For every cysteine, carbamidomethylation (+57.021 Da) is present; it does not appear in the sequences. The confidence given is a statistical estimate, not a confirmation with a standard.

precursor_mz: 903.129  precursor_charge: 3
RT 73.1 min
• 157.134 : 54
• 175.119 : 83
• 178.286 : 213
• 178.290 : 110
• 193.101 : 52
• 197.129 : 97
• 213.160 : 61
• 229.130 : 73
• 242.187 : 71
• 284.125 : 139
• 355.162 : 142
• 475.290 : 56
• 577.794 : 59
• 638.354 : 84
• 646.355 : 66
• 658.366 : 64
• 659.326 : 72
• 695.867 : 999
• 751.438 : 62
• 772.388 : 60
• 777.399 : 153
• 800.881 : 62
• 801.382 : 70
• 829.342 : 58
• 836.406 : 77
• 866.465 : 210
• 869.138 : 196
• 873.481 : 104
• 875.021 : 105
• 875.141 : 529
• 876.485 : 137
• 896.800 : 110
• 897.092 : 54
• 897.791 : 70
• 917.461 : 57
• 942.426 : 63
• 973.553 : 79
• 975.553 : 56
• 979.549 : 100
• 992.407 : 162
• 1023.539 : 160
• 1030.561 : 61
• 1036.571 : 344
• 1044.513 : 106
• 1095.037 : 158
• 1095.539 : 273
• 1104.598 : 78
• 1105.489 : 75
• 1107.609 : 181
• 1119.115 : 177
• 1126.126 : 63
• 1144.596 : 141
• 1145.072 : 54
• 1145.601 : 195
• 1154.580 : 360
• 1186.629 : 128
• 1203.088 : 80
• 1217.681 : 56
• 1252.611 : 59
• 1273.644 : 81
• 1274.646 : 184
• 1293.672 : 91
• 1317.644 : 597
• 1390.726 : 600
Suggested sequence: IVIKVN(-nh3)EDEMYPGEAGIDIYNLTK
Est. probability: 0.70
Measured neutral mass: 2706.365 Da
Assignments: 213.160 (b2+), 242.187 (internal IK), 284.125 (internal PGE), 355.162 (internal PGEA), 475.290 (y4+), 577.794 (b10++), 638.354 (y5+), 659.326 (b11++), 695.867 (y13++), 751.438 (y6+), 777.399 (y14++), 800.881 (b14++), 801.382 (b14++ iso1), 836.406 (b15++), 866.465 (y7+), 876.485 (b8-H2O+), 979.549 (y8+), 1023.539 (b9+), 1036.571 (y9+), 1107.609 (y10+), 1154.580 (b10+), 1293.672 (y12+), 1317.644 (b11+), 1390.726 (y13+)

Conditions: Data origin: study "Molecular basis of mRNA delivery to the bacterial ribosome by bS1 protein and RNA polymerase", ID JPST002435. The sample was prepared from Escherichia coli. Experimental condition: fraction: peptide SEC fraction 7. The peptides come from proteins digested with trypsin. Acquired on Orbitrap Fusion Lumos with HCD.